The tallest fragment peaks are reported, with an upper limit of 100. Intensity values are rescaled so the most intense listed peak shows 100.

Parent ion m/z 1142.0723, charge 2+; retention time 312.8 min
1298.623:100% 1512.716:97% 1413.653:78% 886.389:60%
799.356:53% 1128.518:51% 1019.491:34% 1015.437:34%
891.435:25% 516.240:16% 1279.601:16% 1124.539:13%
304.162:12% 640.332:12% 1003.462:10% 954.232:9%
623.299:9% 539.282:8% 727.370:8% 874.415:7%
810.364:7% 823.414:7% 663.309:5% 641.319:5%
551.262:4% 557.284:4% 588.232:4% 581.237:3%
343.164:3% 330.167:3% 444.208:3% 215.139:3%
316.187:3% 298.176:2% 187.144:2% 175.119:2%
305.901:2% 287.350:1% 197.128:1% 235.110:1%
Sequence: TLTIDNIVDGLLESPGEPDER
Estimated probability: 0.99
Close rivals: none found
Modifications: none
Chemical formula: C97H159N25O38
Monoisotopic mass: 2282.1278 Da
Mass error: +1.0 ppm
Bond coverage: 12 of 20
Measured neutral mass: 2282.130 Da
Order not shown by the fragments: T1-L2, I4-I7, G10-L11, P15-E17, P18-D19
Assignments: 175.119 y1 | 304.162 y2 | 516.240 y4 | 799.356 y7 | 886.389 y8 | 1015.437 y9 | 1128.518 y10 | 1298.623 y12 | 1413.653 y13 | 1512.716 y14 | 215.139 b2 | 316.187 b3 | 197.128 b2-H2O | 298.176 b3-H2O | 640.332 b6-H2O | 641.319 b6-NH3 | 187.144 a2 | 330.167 int TID | 343.164 int IDN | 444.208 int TIDN

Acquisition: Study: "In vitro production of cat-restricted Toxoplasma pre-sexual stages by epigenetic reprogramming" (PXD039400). Species listed for the study: Homo sapiens and Toxoplasma gondii RH. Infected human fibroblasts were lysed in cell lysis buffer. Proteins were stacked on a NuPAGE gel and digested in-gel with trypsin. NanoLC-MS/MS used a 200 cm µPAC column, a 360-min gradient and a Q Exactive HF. Sample conditions: strain: RH AP2XII-1 mAID / AP2XI-2 mAID; material: infected human foreskin fibroblast cells; genotype: AP2XII-1 and AP2XI-2 conditional double knockdown (auxin-inducible degron); treatment: indole-3-acetic acid (AP2 depletion); time: 48 h; medium: DMEM with 10% fetal bovine serum. Digestion: trypsin. Source instrument: Q Exactive HF.